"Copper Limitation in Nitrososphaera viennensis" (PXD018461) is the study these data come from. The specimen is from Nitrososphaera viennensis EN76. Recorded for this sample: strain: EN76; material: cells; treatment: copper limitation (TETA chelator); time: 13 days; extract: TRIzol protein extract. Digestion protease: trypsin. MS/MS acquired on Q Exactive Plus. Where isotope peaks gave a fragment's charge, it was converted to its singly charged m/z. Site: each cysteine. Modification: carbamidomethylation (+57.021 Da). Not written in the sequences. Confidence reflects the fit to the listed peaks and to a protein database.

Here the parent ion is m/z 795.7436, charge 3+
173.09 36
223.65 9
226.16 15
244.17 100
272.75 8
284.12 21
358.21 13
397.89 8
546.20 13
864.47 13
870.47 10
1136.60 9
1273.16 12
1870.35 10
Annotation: b2 173.09; y2-H2O 226.16; y2 244.17; b3-H2O 284.12; y3 358.21; y8 870.47
Candidate sequences:
1. ATEEDLAHVAVKNHENGVLNPK (0.60)
Precursor neutral mass: 2384.209 Da